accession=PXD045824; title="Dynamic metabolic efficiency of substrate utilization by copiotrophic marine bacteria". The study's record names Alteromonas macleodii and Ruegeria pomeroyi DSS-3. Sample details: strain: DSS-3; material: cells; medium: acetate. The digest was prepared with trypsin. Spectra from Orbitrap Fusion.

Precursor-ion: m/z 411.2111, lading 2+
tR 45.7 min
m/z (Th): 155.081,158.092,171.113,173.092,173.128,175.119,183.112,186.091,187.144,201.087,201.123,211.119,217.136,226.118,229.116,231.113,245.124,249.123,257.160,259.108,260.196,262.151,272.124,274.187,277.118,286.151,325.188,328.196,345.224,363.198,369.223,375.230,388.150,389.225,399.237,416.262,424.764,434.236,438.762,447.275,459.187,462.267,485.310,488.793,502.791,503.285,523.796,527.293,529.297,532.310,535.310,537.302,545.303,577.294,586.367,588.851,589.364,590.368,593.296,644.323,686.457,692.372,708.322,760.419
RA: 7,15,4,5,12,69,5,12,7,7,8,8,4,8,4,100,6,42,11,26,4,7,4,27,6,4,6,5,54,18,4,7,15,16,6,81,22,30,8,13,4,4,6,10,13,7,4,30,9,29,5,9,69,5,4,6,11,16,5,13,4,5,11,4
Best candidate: EFEAAVR
Match confidence: 99%
Modifications: none
Molecular formula: C36H56N10O12
Monoisotopic mass: 820.4079 Da
Mass error: -0.3 ppm
Share of listed intensity explained: 49%
Bonds covered: 6 of 6
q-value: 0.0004
Source protein: Hydrolase, alpha/beta fold family (SPO2943, Q5LPA5)
Species: Ruegeria pomeroyi
Residues whose order the peaks leave open: none
Peak annotations:
  158.092 y1-NH3
  171.113 int. AV
  173.092 int. EA-CO
  175.119 y1
  201.087 int. EA
  249.123 a2
  257.160 y2-NH3
  259.108 b2-H2O
  272.124 int. EAA
  274.187 y2
  277.118 b2
  328.196 y3-NH3
  345.224 y3
  388.150 b3-H2O
  399.237 y4-NH3
  416.262 y4
  459.187 b4-H2O
  527.293 y5-H2O
  545.303 y5
  692.372 y6